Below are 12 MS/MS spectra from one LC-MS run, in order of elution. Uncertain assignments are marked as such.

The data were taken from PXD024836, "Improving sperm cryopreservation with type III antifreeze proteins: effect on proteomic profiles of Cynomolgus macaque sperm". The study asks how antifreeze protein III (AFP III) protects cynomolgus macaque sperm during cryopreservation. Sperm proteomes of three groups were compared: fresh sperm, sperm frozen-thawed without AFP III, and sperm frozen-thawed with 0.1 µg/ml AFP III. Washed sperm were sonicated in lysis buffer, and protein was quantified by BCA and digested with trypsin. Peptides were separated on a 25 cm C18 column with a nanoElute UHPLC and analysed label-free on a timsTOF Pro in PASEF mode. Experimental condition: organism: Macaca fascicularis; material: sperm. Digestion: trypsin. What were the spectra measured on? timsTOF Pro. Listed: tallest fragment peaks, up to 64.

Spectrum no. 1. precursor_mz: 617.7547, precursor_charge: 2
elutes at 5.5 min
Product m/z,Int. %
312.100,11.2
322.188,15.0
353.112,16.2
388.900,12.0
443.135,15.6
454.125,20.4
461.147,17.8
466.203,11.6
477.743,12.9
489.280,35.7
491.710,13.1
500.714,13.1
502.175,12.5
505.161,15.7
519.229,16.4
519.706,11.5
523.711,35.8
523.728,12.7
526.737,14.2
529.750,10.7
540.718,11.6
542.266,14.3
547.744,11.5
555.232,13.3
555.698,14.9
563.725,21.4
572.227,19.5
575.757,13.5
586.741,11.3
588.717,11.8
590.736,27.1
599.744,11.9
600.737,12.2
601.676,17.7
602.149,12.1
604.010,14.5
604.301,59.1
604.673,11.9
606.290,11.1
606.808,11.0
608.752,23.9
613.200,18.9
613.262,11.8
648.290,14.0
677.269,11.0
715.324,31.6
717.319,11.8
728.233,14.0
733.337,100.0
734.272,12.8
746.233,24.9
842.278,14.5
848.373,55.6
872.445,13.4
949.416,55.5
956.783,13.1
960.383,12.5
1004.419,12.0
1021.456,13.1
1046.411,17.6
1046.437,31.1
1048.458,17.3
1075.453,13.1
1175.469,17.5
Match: STD(-h2o)TDEDNVTR (65%); alternatively ST(-h2o)DTDEDNVTR (10%); alternatively S(-h2o)TDTDEDNVTR (10%)
The doubt is over which residue is modified.
Precursor neutral mass: 1233.495 Da
Identified fragments (top candidate):
489.280	y4
604.301	y5 +D
733.337	y6 +E
848.373	y7 +D
949.416	y8 +T
1046.437	y9 +D(-h2o)
523.728	y9(2+)
502.175	b5
746.233	b7 +ED
715.324	y6-H2O
466.203	y8-H2O(2+)
613.200	b6-H2O
728.233	b7-H2O
842.278	b8-H2O
608.752	prec-H2O(2+)
443.135	internal-D(-h2o)TDE
461.147	internal-TDED

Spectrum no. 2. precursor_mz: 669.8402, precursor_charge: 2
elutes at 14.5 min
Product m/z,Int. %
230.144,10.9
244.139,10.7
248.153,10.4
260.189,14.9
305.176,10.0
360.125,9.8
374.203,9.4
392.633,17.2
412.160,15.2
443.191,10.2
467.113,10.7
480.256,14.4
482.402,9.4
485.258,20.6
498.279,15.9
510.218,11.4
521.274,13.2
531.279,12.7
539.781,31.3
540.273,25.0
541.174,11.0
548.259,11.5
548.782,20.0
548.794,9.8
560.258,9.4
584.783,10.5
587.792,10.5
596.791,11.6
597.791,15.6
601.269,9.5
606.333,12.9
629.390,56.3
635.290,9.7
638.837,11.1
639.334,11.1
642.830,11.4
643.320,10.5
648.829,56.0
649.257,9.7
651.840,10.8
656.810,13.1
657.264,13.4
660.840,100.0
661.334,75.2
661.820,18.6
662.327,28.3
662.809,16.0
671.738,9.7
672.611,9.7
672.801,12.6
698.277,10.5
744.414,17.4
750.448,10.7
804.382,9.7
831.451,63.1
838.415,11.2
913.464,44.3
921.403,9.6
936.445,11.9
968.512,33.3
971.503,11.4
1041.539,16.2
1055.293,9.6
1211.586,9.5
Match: ELQHSDKPVGTK (90%)
Cleavages seen: 8 of 11; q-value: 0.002; Precursor neutral mass: 1337.666 Da; Order not fixed by the main ion series: E1-L2, P8-V9, G10-T11
Identified fragments:
305.176	y3 +GTK
629.390	y6 +KPV
744.414	y7 +D
831.451	y8 +S
968.512	y9 +H
548.794	y10(2+) +Q
838.415	b7
596.791	b11(2+)
230.144	y2-H2O
539.781	y10-H2O(2+)
540.273	y10-NH3(2+)
587.792	b11-H2O(2+)
660.840	prec-H2O(2+)
661.334	prec-NH3(2+)

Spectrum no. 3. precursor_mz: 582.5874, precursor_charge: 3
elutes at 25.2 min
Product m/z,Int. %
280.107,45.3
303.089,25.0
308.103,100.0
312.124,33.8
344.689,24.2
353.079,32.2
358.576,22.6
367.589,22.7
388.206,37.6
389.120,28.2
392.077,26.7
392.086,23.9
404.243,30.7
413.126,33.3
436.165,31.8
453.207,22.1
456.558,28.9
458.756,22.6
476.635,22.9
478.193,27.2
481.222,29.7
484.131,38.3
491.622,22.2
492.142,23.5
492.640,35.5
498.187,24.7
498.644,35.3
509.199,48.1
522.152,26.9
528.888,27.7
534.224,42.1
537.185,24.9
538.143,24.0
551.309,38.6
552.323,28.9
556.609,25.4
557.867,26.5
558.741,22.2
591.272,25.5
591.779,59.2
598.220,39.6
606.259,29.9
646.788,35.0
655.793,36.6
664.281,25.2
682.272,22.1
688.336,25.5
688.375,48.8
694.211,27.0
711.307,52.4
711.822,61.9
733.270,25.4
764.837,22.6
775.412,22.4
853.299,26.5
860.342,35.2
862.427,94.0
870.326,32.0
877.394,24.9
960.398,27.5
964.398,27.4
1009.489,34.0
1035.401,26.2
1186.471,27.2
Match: FC(cam)QEN(deam)GFSSHFVSAK (95%)
Cleavages seen: 9 of 14; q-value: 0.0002; Precursor neutral mass: 1744.740 Da; Order not fixed by the main ion series: F1-C2, N5-G6, V12-K15
Identified fragments:
404.243	y4
551.309	y5 +F
688.375	y6 +H
344.689	y6(2+)
775.412	y7 +S
388.206	y7(2+)
862.427	y8 +S
1009.489	y9 +F
591.272	y11(2+) +N(deam)G
655.793	y12(2+) +E
308.103	b2 +FC(cam)
436.165	b3 +Q
598.220	b10(2+)
646.788	y12-H2O(2+)
711.307	y13-NH3(2+)
280.107	a2
312.124	internal-SSH

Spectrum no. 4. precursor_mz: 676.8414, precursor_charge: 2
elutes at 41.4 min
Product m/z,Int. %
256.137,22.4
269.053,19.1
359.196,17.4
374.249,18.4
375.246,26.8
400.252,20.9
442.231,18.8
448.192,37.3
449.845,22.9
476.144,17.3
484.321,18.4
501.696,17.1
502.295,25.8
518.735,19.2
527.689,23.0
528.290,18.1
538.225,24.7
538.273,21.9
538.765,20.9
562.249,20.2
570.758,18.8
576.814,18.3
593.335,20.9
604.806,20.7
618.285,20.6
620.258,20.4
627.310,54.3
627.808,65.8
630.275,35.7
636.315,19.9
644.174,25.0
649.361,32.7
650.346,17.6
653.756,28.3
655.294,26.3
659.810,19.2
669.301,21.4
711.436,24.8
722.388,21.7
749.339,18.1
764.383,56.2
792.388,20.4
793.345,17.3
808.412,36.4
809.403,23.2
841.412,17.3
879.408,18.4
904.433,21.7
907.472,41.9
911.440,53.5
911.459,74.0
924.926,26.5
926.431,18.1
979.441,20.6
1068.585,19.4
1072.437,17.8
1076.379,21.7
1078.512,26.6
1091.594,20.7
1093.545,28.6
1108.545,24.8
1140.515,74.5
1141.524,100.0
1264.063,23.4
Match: VLNN(deam)FDFQVQK (70%); alternatively VLN(deam)NFDFQVQK (30%)
The doubt is over which residue is modified.
Precursor neutral mass: 1351.668 Da
Identified fragments (top candidate):
502.295	y4
649.361	y5 +F
764.383	y6 +D
911.459	y7 +F
1140.515	y9 +NN(deam)
570.758	y9(2+)
627.310	y10(2+) +L
442.231	b4
979.441	b8
1078.512	b9 +V
562.249	y9-NH3(2+)
538.225	internal-FDFQ
627.808	y10(2+) 13C
1141.524	y9 13C

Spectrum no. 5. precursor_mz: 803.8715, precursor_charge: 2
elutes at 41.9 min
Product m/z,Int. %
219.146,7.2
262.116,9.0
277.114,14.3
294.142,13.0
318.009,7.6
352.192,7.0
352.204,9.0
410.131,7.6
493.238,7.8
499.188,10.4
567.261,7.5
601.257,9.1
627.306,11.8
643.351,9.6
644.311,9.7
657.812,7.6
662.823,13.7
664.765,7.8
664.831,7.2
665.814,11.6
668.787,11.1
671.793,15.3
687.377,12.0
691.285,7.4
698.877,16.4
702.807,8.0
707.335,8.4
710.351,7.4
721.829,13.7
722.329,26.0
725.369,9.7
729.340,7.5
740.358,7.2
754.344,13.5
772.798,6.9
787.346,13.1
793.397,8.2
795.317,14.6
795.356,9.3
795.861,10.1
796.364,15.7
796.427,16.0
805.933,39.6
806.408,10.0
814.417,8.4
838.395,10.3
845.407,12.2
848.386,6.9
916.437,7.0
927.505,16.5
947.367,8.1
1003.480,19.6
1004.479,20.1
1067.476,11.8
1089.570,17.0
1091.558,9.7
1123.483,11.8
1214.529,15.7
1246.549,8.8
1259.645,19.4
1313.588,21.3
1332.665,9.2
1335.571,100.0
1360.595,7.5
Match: VFNDQSASDHIVQF (99%)
Cleavages seen: 9 of 13; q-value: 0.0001; Precursor neutral mass: 1605.728 Da; Order not fixed by the main ion series: D4-Q5, S8-D9, H10-I11, Q13-F14
Identified fragments:
294.142	y2 +QF
643.351	y5 +HIV
845.407	y7 +SD
916.437	y8 +A
1003.480	y9 +S
1246.549	y11 +DQ
1360.595	y12 +N
754.344	y13(2+) +F
691.285	b6
1214.529	b11
1313.588	b12 +V
277.114	y2-NH3
740.358	y6-H2O
493.238	y9-H2O(2+)
671.793	y12-H2O(2+)
947.367	b9-NH3
219.146	a2
795.356	prec-NH3(2+)
795.861	prec-NH3(2+) 13C
796.364	prec-NH3(2+) 13C2
1004.479	y9 13C

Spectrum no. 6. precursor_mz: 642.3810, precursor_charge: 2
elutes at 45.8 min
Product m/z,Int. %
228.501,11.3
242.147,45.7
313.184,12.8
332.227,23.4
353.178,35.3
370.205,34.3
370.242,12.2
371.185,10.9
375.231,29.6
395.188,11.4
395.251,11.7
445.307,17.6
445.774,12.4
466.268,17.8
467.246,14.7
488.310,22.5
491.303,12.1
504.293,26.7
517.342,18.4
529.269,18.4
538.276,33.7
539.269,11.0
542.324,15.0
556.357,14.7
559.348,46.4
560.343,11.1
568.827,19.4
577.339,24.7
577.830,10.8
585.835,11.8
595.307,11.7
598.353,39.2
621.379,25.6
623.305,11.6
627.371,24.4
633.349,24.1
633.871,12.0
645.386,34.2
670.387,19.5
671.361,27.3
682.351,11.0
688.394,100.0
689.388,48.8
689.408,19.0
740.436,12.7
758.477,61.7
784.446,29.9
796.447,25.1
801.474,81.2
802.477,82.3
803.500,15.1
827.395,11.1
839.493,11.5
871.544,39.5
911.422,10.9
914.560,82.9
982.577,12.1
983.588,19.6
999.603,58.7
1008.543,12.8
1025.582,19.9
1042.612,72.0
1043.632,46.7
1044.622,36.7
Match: LQQLIEALK(carb)GK (75%); alternatively LQQLIEALKGK(carb) (10%); alternatively other (15%)
The doubt is over which residue is modified.
Precursor neutral mass: 1282.747 Da
Identified fragments (top candidate):
375.231	y3 +K(carb)GK
488.310	y4 +L
559.348	y5 +A
688.394	y6 +E
801.474	y7 +I
914.560	y8 +L
1042.612	y9 +Q
585.835	y10(2+) +Q
242.147	b2 +LQ
370.205	b3 +Q
796.447	b7
542.324	y5-NH3
670.387	y6-H2O
671.361	y6-NH3
784.446	y7-NH3
1025.582	y9-NH3
353.178	b3-NH3
633.871	prec-NH3(2+)
802.477	y7 13C

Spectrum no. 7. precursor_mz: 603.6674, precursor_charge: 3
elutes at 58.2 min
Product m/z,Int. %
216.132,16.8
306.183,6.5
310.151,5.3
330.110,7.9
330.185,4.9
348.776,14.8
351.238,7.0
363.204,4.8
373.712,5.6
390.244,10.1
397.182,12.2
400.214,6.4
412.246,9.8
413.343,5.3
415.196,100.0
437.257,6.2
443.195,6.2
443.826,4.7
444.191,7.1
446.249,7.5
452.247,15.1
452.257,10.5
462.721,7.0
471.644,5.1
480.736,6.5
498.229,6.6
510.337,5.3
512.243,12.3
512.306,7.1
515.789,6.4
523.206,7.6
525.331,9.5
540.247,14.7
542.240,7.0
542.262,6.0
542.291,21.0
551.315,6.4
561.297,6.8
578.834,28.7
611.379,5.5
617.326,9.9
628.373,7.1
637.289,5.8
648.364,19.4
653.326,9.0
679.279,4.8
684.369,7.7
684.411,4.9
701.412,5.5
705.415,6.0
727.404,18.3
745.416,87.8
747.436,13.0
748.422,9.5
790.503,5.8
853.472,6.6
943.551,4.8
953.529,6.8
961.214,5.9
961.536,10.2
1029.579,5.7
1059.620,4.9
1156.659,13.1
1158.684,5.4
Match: DMT(-h2o)IPIPVSKPPVFTGK (55%); alternatively D(-h2o)MTIPIPVSKPPVFTGK (35%); alternatively other (10%)
The doubt is over which residue is modified.
Precursor neutral mass: 1807.980 Da
Identified fragments (top candidate):
452.247	y4
551.315	y5 +V
648.364	y6 +P
745.416	y7 +P
437.257	y8(2+) +K
1059.620	y10 +VS
1156.659	y11 +P
578.834	y11(2+)
330.110	b3 +DMT(-h2o)
443.195	b4 +I
540.247	b5 +P
653.326	b6 +I
727.404	y7-H2O
415.196	a4
542.291	internal-PPVFT

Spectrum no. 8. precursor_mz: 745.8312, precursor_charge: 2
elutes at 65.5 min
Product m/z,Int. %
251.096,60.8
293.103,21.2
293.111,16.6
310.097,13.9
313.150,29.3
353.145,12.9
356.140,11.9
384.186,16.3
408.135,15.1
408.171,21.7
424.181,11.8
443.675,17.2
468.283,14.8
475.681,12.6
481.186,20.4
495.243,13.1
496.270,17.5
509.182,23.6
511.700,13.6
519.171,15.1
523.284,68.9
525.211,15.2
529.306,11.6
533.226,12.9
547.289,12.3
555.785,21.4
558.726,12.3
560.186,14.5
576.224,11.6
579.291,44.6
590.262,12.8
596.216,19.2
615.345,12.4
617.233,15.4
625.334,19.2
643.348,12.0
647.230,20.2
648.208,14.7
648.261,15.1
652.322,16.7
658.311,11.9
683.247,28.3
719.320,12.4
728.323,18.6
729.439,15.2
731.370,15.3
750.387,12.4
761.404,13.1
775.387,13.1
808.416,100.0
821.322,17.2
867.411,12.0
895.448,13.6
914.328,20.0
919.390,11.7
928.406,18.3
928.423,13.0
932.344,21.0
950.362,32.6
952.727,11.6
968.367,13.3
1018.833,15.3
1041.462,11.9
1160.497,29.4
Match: SYEESSPSTPIFF (80%); alternatively other (20%)
Precursor neutral mass: 1489.648 Da
Identified fragments:
313.150	y2 +FF
523.284	y4 +PI
808.416	y7 +PST
895.448	y8 +S
251.096	b2 +SY
509.182	b4 +EE
596.216	b5 +S
683.247	b6 +S
968.367	b9 +PST
950.362	b9-H2O
1160.497	b11-H2O
481.186	a4
496.270	internal-PSTPI

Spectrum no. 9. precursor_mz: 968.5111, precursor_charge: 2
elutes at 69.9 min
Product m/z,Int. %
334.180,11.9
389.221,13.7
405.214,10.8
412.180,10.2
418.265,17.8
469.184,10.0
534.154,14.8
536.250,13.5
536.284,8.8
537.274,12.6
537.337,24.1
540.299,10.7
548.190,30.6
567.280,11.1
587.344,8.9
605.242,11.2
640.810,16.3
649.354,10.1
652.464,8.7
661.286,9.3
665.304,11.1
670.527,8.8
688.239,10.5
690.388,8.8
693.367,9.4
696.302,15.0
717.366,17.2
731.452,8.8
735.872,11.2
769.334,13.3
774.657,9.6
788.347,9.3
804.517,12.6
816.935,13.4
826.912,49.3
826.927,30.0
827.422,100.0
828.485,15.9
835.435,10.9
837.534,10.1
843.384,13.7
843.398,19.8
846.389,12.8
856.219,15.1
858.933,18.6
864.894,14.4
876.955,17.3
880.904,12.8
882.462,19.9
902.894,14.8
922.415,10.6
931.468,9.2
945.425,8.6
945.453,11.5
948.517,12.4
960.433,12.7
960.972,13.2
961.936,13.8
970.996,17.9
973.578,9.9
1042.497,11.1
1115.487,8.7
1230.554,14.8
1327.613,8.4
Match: LAVPGVYFTC(cam)PLTGATLR (70%); alternatively other (30%)
Precursor neutral mass: 1935.008 Da
Identified fragments:
731.452	y7
828.485	y8 +P
826.927	y15(2+)
537.337	b6
948.517	b9 +YFT
536.284	y10-H2O(2+)

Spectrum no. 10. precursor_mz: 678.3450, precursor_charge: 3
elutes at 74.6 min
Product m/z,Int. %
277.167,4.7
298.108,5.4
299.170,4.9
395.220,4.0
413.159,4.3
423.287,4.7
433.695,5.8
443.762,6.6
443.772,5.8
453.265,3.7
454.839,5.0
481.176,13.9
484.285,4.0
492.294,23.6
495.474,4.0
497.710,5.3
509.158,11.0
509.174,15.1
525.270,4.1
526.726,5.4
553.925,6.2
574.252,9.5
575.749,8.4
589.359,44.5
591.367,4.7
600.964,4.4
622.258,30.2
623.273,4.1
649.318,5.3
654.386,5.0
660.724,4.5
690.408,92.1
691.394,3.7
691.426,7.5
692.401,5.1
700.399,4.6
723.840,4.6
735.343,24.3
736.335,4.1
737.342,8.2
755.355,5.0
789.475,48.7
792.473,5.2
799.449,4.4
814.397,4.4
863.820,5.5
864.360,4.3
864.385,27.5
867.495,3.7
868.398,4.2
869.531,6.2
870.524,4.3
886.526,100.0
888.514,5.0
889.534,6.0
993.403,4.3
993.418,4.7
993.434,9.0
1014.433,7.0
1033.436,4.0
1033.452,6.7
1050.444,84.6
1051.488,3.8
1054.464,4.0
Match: C(pyrocam)DLHLLEEGPPVTTVLTR (70%); alternatively other (30%)
Precursor neutral mass: 2032.013 Da
Identified fragments:
589.359	y5
690.408	y6 +T
789.475	y7 +V
886.526	y8 +P
443.772	y8(2+)
492.294	y9(2+) +P
509.174	b4
622.258	b5 +L
735.343	b6 +L
864.385	b7 +E
993.434	b8 +E
1050.444	b9 +G
574.252	b10(2+) +P

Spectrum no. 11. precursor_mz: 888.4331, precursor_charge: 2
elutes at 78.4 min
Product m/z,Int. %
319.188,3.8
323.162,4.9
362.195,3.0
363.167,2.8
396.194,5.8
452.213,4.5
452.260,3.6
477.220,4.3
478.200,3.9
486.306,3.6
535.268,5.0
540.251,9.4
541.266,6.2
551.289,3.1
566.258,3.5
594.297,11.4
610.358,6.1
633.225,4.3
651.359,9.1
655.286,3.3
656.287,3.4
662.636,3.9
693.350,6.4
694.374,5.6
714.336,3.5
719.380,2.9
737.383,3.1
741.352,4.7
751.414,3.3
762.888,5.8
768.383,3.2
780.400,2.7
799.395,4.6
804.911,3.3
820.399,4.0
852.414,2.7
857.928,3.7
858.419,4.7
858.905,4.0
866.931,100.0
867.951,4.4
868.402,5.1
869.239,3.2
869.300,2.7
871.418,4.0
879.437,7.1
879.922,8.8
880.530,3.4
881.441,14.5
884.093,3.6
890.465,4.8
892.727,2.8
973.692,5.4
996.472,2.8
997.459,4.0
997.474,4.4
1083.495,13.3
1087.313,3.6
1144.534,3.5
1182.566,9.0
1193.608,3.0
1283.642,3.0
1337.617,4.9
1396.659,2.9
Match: (carb)-HAKDVVSDLIDSFMR (60%); alternatively HAK(carb)DVVSDLIDSFMR (25%); alternatively other (15%)
The doubt is over which residue is modified.
Precursor neutral mass: 1774.852 Da
Identified fragments (top candidate):
540.251	y4
655.286	y5 +D
768.383	y6 +I
881.441	y7 +L
996.472	y8 +D
1083.495	y9 +S
1182.566	y10 +V
1396.659	y12 +DV
762.888	y13(2+) +K
594.297	b5
693.350	b6 +V
780.400	b7 +S
362.195	b3-H2O
363.167	b3-NH3
477.220	b4-H2O
478.200	b4-NH3
879.437	prec-H2O(2+)
879.922	prec-NH3(2+)

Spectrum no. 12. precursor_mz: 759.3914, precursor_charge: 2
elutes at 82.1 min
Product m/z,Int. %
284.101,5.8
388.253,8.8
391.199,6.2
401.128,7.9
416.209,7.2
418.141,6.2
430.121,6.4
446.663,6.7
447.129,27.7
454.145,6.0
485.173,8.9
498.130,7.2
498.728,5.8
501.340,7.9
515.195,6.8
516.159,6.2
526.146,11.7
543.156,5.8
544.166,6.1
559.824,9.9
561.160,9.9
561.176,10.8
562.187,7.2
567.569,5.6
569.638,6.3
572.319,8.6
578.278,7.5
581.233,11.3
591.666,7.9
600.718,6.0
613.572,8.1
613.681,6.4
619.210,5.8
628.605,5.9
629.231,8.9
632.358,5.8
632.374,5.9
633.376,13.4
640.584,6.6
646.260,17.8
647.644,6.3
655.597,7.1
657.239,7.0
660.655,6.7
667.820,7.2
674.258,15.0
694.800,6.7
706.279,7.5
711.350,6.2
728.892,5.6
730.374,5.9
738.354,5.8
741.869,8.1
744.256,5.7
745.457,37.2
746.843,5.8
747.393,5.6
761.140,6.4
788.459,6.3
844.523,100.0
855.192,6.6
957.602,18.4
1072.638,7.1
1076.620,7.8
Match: MDMS(-h2o)NIVLMLIQK (45%); alternatively MD(-h2o)MSNIVLMLIQK (40%); alternatively other (15%)
The doubt is over which residue is modified.
Precursor neutral mass: 1516.768 Da
Identified fragments (top candidate):
388.253	y3 +IQK
501.340	y4 +L
632.374	y5 +M
745.457	y6 +L
844.523	y7 +V
957.602	y8 +I
447.129	b4
561.176	b5 +N
674.258	b6 +I
543.156	b5-H2O
657.239	b6-NH3
646.260	a6